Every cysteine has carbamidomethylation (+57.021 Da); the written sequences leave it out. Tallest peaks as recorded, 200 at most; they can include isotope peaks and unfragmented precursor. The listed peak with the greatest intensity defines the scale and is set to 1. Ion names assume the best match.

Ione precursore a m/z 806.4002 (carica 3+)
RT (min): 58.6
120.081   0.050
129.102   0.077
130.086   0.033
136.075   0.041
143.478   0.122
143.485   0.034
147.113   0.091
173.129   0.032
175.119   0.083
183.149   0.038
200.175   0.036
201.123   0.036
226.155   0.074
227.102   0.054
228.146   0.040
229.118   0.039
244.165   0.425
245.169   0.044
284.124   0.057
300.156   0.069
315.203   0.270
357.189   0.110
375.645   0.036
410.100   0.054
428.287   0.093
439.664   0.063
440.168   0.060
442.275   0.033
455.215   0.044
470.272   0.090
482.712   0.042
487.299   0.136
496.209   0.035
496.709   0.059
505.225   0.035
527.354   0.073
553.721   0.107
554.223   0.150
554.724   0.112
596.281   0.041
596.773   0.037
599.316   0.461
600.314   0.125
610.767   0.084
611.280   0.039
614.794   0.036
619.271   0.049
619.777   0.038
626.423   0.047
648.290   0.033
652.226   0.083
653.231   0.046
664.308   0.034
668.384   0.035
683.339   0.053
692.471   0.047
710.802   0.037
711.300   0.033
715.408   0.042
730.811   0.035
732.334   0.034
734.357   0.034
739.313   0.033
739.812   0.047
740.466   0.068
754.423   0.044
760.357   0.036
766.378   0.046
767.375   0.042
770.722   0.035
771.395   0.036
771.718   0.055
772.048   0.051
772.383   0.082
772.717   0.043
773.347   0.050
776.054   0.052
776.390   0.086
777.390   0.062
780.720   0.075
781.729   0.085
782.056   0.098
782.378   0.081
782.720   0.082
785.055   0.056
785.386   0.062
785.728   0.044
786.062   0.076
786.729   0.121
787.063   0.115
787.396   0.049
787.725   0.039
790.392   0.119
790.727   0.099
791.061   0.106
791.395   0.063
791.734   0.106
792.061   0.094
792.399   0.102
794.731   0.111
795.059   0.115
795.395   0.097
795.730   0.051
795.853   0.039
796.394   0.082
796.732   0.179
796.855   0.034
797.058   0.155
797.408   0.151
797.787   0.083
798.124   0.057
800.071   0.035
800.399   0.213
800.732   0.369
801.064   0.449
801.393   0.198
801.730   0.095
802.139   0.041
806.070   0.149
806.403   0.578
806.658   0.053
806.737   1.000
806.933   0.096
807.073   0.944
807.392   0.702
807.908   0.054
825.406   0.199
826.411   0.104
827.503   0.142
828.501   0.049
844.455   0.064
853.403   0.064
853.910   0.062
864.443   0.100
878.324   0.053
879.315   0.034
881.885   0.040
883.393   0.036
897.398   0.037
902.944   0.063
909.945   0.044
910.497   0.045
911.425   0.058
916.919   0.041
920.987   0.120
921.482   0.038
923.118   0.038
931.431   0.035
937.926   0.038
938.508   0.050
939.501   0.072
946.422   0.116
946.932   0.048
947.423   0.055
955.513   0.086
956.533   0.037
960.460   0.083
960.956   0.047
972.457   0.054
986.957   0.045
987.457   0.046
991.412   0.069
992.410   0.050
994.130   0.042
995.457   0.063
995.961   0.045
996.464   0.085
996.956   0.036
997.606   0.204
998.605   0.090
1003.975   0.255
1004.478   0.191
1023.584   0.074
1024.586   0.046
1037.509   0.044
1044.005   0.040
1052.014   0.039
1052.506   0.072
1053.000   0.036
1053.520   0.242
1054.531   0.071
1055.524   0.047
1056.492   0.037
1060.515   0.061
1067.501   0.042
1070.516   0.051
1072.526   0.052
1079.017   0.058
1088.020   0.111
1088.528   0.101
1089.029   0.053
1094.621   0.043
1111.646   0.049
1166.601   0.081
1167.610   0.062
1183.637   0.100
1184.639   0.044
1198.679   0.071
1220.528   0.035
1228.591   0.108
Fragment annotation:
147.11  y(1) +K
244.17  y(2) +P
315.20  y(3) +A
428.29  y(4) +I
527.35  y(5) +V
626.42  y(6) +V
740.47  y(7) +N
827.50  y(8) +S
997.61  y(10) +GL
1111.65  y(11) +N
1198.68  y(12) +S
909.95  y(17)++
228.15  b(2) +RA
357.19  b(3) +E
470.27  b(4) +I
599.32  b(5) +E
878.32  b(7) +PE[Cation:Fe]
439.66  b(7)++
991.41  b(8) +I
496.21  b(8)++
553.72  b(9)++ +D
710.80  b(12)++ +LSN
739.31  b(13)++ +G
795.85  b(14)++ +L
995.46  b(18)++
129.10  y(1)-H2O
130.09  y(1)-NH3
226.16  y(2)-H2O
1094.62  y(11)-NH3
442.28  a(4)
800.40  prec-H2O+++
800.73  prec-NH3+++
806.40  prec+++
245.17  y(2) isotope
440.17  b(7)++ isotope
600.31  b(5) isotope
711.30  b(12)++ isotope
739.81  b(13)++ isotope
801.06  prec-NH3+++ isotope
801.39  prec-NH3+++ 2nd isotope
801.73  prec-NH3+++ 3rd isotope
806.74  prec+++ isotope
807.07  prec+++ 2nd isotope
828.50  y(8) isotope
992.41  b(8) isotope
995.96  b(18)++ isotope
996.46  b(18)++ 2nd isotope
998.61  y(10) isotope
Hits:
1. RAEIEPEIDLSNGLSNVVIAPK + an iron(III) ion in place of three protons (+52.911 Da) (site open) (0.90)
Measured neutral mass: 2416.179 Da

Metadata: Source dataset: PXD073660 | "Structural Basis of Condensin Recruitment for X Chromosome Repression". Taxonomy: Caenorhabditis elegans. Experimental condition: treatment: BS3 cross-linking; dose: 0.5 mM BS3; extract: in-gel trypsin digest of cross-linked bands. Proteolysis: trypsin. Acquisition was done on Orbitrap Ascend.